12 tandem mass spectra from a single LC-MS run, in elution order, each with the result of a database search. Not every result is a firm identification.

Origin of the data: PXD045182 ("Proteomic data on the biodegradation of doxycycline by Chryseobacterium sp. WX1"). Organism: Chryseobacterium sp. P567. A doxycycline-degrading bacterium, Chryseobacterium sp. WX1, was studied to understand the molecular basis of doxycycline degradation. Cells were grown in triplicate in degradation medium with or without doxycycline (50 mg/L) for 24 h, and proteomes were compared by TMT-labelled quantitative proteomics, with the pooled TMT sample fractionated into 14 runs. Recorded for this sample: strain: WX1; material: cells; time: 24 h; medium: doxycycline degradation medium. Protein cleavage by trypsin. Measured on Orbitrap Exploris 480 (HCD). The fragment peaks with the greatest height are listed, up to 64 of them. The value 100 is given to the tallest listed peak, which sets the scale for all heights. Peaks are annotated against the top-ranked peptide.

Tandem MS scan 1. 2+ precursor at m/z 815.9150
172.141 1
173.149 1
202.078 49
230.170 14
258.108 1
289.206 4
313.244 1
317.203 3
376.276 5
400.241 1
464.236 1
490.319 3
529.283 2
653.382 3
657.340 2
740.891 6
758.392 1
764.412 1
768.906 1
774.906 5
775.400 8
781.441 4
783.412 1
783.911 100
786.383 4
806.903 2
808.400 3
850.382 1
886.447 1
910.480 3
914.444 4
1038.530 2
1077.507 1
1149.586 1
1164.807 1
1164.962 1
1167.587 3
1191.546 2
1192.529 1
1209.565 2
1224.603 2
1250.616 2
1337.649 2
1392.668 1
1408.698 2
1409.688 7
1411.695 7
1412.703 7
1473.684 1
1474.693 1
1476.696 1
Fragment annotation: 376.28 y1, 490.32 y2, 653.38 y3, 781.44 y4, 910.48 y5, 1167.59 y7, 317.20 b1, 464.24 b2, 850.38 b5, 764.41 y4-17, 1250.62 y8-64, 400.24 b2-64, 529.28 b3-64, 657.34 b4-64, 786.38 b5-64, 914.44 b6-64, 1077.51 b7-64, 1191.55 b8-64, 289.21 a1, 783.91 p-64^2, 806.90 p-18^2, 230.17 cleaved tag
Possible peptides:
1) (+229.16)-SM(+15.99)EQEQYNK(+229.16) (prob. 90%)
PTMs: a TMT 6/10/11-plex tag on the N-terminus, oxidation on M2 and a TMT 6/10/11-plex tag on K9
Intensity explained: 58%
Cleavages seen: 7 of 8
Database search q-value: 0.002
Specificity: one end was not made by the enzyme
Residues the ladder does not order: E3-Q4

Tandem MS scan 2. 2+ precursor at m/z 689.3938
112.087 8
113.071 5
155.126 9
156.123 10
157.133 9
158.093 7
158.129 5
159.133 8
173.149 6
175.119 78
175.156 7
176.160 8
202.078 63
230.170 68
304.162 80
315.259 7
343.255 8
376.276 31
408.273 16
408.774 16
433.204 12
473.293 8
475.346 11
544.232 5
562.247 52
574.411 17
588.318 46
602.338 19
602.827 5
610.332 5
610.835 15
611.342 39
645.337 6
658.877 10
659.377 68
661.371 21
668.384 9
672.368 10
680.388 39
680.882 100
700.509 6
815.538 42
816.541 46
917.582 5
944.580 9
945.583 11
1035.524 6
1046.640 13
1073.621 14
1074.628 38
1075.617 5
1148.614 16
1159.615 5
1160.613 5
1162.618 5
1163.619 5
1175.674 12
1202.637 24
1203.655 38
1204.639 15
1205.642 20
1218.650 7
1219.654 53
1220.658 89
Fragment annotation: 175.12 y1, 304.16 y2, 433.20 y3, 562.25 y4, 343.26 b1, 700.51 b2, 815.54 b3, 944.58 b4, 1073.62 b5, 158.09 y1-17, 544.23 y4-18, 315.26 a1, 602.34 K(+229.16)DE internal, 112.09 imm R-17, 230.17 cleaved tag, 816.54 b3 13C, 945.58 b4 13C, 1074.63 b5 13C
Possible peptides:
1) (+229.16)-LK(+229.16)DEEER via the M+1 peak (prob. 99%)
PTMs: a TMT 6/10/11-plex tag on the N-terminus and a TMT 6/10/11-plex tag on K2
Intensity explained: 36%
Cleavages seen: 6 of 6
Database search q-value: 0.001
Residues the ladder does not order: none

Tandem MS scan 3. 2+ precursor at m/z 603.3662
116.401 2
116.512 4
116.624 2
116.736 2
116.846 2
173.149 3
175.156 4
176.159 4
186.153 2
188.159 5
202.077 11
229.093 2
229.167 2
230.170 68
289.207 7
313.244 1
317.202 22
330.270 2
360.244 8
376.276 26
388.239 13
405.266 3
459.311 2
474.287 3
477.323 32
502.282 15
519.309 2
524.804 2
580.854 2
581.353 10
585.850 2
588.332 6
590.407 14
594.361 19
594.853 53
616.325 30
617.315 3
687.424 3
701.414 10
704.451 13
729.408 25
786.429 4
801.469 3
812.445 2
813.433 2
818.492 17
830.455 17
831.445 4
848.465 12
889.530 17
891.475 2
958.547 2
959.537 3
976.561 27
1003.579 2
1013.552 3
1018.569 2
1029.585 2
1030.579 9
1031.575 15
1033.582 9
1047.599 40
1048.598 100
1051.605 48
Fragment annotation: 376.28 y1, 477.32 y2, 590.41 y3, 704.45 y4, 818.49 y5, 889.53 y6, 317.20 b1, 388.24 b2, 502.28 b3, 616.33 b4, 729.41 b5, 830.46 b6, 459.31 y2-18, 687.42 y4-17, 801.47 y5-17, 812.45 b6-18, 813.43 b6-17, 289.21 a1, 360.24 a2, 474.29 a3, 588.33 a4, 701.41 a5, 594.36 p-18^2, 594.85 p-17^2, 229.09 NN internal, 230.17 cleaved tag
Possible peptides:
1) (+229.16)-SANNLTK(+229.16) (prob. 99%)
PTMs: a TMT 6/10/11-plex tag on the N-terminus and a TMT 6/10/11-plex tag on K7
Intensity explained: 55%
Cleavages seen: 6 of 6
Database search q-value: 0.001
Specificity: one end was not made by the enzyme
Residues the ladder does not order: none

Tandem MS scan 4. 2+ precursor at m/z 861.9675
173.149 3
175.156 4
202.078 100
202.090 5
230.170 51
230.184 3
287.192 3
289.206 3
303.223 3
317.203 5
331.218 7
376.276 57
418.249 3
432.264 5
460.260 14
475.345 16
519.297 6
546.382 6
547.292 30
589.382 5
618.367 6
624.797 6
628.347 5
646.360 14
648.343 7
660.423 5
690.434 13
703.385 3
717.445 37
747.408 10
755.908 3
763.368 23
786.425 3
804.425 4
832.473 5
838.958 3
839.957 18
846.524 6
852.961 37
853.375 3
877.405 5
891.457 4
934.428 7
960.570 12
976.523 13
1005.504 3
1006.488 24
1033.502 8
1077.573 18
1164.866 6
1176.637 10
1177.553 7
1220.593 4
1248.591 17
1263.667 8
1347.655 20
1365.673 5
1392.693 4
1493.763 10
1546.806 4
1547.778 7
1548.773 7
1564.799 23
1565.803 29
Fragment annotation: 376.28 y1, 475.35 y2, 589.38 y3, 690.43 y4, 846.52 y6, 960.57 y7, 1176.64 y9, 317.20 b1, 418.25 b2, 547.29 b3, 648.34 b4, 763.37 b5, 877.41 b6, 934.43 b7, 1033.50 b8, 1248.59 b10, 1347.66 b11, 289.21 a1, 519.30 a3, 1005.50 a8, 1220.59 a10, 852.96 p-18^2, 230.17 cleaved tag
Possible peptides:
1) (+229.16)-STETDNGVTNVK(+229.16) (prob. 99%)
PTMs: a TMT 6/10/11-plex tag on the N-terminus and a TMT 6/10/11-plex tag on K12
Intensity explained: 44%
Cleavages seen: 11 of 11
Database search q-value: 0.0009
Source protein: PorT family protein (EU348_10875, A0A411DMS7)
Specificity: one end was not made by the enzyme
Residues the ladder does not order: none

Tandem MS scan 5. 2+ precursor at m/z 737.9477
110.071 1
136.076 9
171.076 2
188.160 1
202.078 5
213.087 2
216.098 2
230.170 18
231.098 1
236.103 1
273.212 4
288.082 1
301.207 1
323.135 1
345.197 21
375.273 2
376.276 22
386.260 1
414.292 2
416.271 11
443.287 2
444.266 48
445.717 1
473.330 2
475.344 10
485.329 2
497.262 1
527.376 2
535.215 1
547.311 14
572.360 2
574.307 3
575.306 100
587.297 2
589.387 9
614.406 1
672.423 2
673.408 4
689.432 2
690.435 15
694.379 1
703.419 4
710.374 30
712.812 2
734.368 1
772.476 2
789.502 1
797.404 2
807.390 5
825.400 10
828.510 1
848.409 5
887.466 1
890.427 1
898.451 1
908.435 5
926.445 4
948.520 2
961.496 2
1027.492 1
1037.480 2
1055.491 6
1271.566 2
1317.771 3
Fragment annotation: 376.28 y1, 703.42 y4, 948.52 y7, 301.21 b1, 414.29 b2, 527.38 b3, 614.41 b4, 772.48 b6, 273.21 a1, 230.17 cleaved tag
Possible peptides:
1) (+229.16)-ALLSSAPETK(+229.16) (prob. 65%)

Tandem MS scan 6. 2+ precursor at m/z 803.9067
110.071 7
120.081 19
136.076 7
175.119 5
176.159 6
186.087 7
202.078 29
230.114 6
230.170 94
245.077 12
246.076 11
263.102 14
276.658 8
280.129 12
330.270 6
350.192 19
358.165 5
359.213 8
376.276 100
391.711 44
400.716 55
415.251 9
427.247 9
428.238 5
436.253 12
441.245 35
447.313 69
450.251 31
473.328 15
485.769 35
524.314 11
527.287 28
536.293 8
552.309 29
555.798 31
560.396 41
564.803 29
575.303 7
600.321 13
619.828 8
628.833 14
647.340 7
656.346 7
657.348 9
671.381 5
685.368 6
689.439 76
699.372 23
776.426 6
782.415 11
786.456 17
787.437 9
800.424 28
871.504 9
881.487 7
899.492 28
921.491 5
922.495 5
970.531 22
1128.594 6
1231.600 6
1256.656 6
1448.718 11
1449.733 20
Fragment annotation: 280.13 y2, 415.25 b2, 552.31 b3, 699.37 b4, 800.42 b5, 899.49 b6, 970.53 b7, 485.77 b7^2, 536.29 b8^2, 1128.59 b9, 564.80 b9^2, 600.32 b10^2, 1256.66 b11, 628.83 b11^2, 263.10 y2-17, 782.42 b5-18, 881.49 b6-18, 527.29 b8-18^2, 555.80 b9-18^2, 619.83 b11-18^2, 524.31 a3, 671.38 a4, 871.50 a6, 186.09 GAG internal, 230.11 ATG internal, 110.07 imm H, 120.08 imm F, 230.17 cleaved tag
Possible peptides:
1) (+229.16)-ANHFTVATGAGANF (prob. 90%)
PTMs: a TMT 6/10/11-plex tag on the N-terminus
Intensity explained: 42%
Cleavages seen: 11 of 13
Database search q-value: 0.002
Source protein: OmpA family protein (EU348_11990, A0A411DNB2)
Specificity: one end was not made by the enzyme
Residues the ladder does not order: A1-N2, N13-F14

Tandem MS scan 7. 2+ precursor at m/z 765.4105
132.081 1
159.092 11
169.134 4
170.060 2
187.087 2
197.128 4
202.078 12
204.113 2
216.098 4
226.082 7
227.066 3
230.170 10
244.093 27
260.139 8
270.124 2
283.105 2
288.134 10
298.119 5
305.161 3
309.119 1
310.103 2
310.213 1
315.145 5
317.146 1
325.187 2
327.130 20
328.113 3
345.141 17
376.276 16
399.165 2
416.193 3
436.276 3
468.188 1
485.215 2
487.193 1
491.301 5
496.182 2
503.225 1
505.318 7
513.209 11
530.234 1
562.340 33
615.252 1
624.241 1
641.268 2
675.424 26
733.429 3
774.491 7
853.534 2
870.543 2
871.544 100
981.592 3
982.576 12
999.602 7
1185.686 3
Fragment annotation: 376.28 y1, 505.32 y2, 562.34 y3, 675.42 y4, 774.49 y5, 871.54 y6, 436.28 y6^2, 999.60 y7, 1185.69 y8, 244.09 b2, 345.14 b3, 853.53 y6-18, 981.59 y7-18, 982.58 y7-17, 491.30 y7-18^2, 226.08 b2-18, 227.07 b2-17, 327.13 b3-18, 328.11 b3-17, 513.21 b4-18, 641.27 b5-18, 216.10 a2, 317.15 a3, 169.13 PV-28 internal, 197.13 PV internal, 260.14 TW-28 internal, 270.12 TW-18 internal, 288.13 TW internal, 310.21 PVL internal, 315.15 WQ internal, 325.19 QPV internal, 416.19 TWQ internal, 159.09 imm W, 230.17 cleaved tag
Possible peptides:
1) NETWQPVLGEK(+229.16) (prob. 99%)
PTMs: a TMT 6/10/11-plex tag on K11
Intensity explained: 88%
Cleavages seen: 9 of 10
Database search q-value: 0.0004
Residues the ladder does not order: N1-E2

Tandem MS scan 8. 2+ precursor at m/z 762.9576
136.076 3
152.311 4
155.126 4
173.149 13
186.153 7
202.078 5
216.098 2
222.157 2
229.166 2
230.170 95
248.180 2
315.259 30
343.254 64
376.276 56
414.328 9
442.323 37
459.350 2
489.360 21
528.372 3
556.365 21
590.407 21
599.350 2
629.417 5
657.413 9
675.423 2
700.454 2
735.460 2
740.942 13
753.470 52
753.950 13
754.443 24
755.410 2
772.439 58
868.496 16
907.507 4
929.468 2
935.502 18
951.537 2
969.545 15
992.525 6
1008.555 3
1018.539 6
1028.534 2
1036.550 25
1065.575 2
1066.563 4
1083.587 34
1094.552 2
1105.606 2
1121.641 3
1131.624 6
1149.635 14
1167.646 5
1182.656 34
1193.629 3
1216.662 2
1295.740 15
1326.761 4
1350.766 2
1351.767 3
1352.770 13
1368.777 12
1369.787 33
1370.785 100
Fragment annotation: 376.28 y1, 489.36 y2, 590.41 y3, 753.47 y4, 868.50 y5, 969.55 y6, 1083.59 y7, 1182.66 y8, 343.25 b1, 442.32 b2, 556.37 b3, 657.41 b4, 772.44 b5, 935.50 b6, 1036.55 b7, 1149.64 b8, 735.46 y4-18, 951.54 y6-18, 1065.58 y7-18, 1066.56 y7-17, 755.41 b5-17, 1018.54 b7-18, 1131.62 b8-18, 315.26 a1, 414.33 a2, 528.37 a3, 629.42 a4, 907.51 a6, 1008.56 a7, 1121.64 a8, 753.95 p-18^2, 754.44 p-17^2, 216.10 NT internal, 136.08 imm Y, 230.17 cleaved tag
Possible peptides:
1) (+229.16)-LVNTDYTIK(+229.16) (prob. 99%)
PTMs: a TMT 6/10/11-plex tag on the N-terminus and a TMT 6/10/11-plex tag on K9
Intensity explained: 73%
Cleavages seen: 8 of 8
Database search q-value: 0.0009
Source protein: Transporter (EU348_12580, A0A411DNV3)
Specificity: one end was not made by the enzyme
Residues the ladder does not order: none

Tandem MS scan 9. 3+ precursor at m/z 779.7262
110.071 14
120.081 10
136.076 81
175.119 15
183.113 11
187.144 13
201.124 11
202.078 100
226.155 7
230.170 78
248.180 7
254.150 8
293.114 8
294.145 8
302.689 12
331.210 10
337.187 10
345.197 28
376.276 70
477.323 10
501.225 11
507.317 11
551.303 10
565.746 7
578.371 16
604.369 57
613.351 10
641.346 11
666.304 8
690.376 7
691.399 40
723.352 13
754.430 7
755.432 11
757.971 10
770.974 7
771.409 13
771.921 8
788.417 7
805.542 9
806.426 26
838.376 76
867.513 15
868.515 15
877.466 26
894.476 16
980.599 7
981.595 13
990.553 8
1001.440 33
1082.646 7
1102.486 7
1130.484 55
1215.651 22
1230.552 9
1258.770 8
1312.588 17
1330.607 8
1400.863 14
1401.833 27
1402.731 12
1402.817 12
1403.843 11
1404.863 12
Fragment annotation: 376.28 y1, 551.30 b3, 723.35 b5, 838.38 b6, 1001.44 b7, 1130.48 b8, 1330.61 b10, 690.38 y4-17, 345.20 y4-18^2, 1312.59 b10-18, 1102.49 a8, 120.08 imm F, 136.08 imm Y, 230.17 cleaved tag
Possible peptides:
1) (+229.16)-SSFGDDYEVTIADSPM(+15.99)K(+229.16) via the M+1 peak (prob. 35%)
2) (+229.16)-SSFGDDYEVTIADSP(+15.99)MK(+229.16) via the M+1 peak (prob. 30%)

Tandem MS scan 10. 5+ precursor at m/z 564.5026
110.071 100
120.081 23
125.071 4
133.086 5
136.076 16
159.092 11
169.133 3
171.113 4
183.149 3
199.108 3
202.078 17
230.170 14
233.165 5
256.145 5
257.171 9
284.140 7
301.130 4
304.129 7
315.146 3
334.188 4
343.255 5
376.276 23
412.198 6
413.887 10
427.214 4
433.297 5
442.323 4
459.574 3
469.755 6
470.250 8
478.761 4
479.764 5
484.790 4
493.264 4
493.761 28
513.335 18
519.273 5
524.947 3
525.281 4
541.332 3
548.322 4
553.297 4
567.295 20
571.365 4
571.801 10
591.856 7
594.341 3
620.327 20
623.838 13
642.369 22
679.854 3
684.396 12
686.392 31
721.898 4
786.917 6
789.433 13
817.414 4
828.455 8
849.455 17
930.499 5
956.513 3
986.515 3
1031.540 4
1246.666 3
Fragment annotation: none
Possible peptides: unassigned

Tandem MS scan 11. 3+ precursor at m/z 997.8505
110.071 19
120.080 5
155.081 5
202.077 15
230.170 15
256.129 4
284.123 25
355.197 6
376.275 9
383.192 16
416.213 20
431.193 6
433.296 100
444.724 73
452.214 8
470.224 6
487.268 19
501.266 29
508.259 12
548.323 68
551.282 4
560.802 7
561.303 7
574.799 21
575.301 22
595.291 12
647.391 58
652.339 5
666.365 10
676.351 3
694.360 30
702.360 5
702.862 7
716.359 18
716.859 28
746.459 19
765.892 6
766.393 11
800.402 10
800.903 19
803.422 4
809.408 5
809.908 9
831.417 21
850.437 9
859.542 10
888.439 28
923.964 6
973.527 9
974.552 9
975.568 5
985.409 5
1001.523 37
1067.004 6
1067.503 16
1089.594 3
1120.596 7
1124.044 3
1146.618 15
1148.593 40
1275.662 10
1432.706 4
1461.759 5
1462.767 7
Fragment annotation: 376.28 y1, 433.30 y2, 548.32 y3, 647.39 y4, 746.46 y5, 859.54 y6, 1089.59 y8, 1146.62 y9, 1275.66 y10, 1461.76 y12, 508.26 b2, 595.29 b3, 694.36 b4, 831.42 b5, 416.21 b5^2, 888.44 b6, 444.72 b6^2, 1001.52 b7, 501.27 b7^2, 1148.59 b8, 574.80 b8^2, 716.36 b11^2, 765.89 b12^2, 809.41 b13^2, 1067.00 b18^2, 676.35 b4-18, 800.40 b13-18^2, 666.37 a4, 803.42 a5, 973.53 a7, 1120.60 a8, 155.08 PG internal, 284.12 PGE internal, 383.19 PGEV internal, 431.19 FPGE internal, 470.22 PGEVS internal, 110.07 imm H, 120.08 imm F, 230.17 cleaved tag, 575.30 b8^2 13C, 716.86 b11^2 13C, 766.39 b12^2 13C, 800.90 b13-18^2 13C, 809.91 b13^2 13C, 1462.77 y12 13C
Possible peptides:
1) (+229.16)-YDSVHGIFPGEVSVEGN(+0.98)DLVVN(+0.98)GK(+229.16) (prob. 85%)
PTMs: a TMT 6/10/11-plex tag on the N-terminus, deamidation on N17, deamidation on N22 and a TMT 6/10/11-plex tag on K24
Intensity explained: 86%
Cleavages seen: 19 of 23
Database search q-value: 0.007
Residues the ladder does not order: Y1-D2, P9-E11, N17-D18

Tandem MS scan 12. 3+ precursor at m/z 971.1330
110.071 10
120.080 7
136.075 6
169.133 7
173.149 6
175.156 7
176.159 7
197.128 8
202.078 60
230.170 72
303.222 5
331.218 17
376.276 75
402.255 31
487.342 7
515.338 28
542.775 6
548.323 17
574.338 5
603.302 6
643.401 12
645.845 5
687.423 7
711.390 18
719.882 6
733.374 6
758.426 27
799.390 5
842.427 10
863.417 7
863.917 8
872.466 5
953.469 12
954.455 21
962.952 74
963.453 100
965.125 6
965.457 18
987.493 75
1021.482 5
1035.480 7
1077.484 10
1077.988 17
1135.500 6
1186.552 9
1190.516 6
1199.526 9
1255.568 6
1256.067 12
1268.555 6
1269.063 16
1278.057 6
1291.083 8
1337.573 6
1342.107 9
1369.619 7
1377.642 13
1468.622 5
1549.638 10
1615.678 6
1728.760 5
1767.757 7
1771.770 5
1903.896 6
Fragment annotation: 376.28 y1, 548.32 y3, 711.39 y4, 842.43 y5, 1186.55 y8, 1337.57 y9, 1468.62 y10, 1615.68 y11, 1728.76 y12, 962.95 y14^2, 1077.48 y16^2, 1255.57 y19^2, 1291.08 y20^2, 331.22 b1, 402.26 b2, 515.34 b3, 643.40 b4, 758.43 b5, 872.47 b6, 987.49 b7, 953.47 y6-17, 1190.52 y18-17^2, 303.22 a1, 487.34 a3, 965.13 p-18^3, 965.46 p-17^3, 169.13 PV-28 internal, 197.13 PV internal, 120.08 imm F, 136.08 imm Y, 230.17 cleaved tag, 963.45 y14^2 13C, 1077.99 y16^2 13C, 1256.07 y19^2 13C
Possible peptides:
1) (+229.16)-TAIQDNDPVIFMESEQMYGDK(+229.16), carrying a sodium ion in place of a proton (+21.982 Da) at an undetermined site (prob. 90%)